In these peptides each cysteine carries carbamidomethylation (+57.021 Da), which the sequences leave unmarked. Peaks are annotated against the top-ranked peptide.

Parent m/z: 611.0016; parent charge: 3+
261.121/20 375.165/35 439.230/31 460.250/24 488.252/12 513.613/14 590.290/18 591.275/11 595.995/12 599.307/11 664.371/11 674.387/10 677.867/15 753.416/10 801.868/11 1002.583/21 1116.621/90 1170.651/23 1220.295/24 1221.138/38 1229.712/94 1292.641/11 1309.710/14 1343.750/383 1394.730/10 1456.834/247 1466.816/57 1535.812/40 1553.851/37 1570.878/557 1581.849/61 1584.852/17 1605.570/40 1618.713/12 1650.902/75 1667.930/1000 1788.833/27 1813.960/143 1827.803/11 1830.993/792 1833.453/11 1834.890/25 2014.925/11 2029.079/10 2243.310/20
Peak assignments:
1002.583,y8
1116.621,y9
1229.712,y10
1343.750,y11
1456.834,y12
1570.878,y13
1667.930,y14
261.121,b2
375.165,b3
488.252,b4
1553.851,y13-17
1650.902,y14-17
1830.993,precursor
439.230,internal-PNIN
Call: YPNININFLRPSQVR (prob. 99%)
Mods: none
Elemental formula: C83H131N25O22
Theoretical neutral mass: 1829.9901 Da
Precursor mass error: -3.9 ppm
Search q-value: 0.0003
From protein: [F-actin]-monooxygenase MICAL3 (Mical3, Q8CJ19)
Residues: 471-485
Protein's organism: Mus musculus
Precursor neutral mass: 1829.983 Da
Residues the ladder does not order: F8-R15

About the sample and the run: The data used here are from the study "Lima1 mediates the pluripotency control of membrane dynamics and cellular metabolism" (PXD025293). The material is from Mus musculus. Conditions of this sample: treatment: proximity-dependent biotinylation of Lima1 interactors; extract: anti-biotin antibody enrichment of biotinylated peptides. The peptides come from proteins digested with trypsin. The instrument was timsTOF Pro. Fragments with a clear isotope pattern were recalculated as singly charged ions.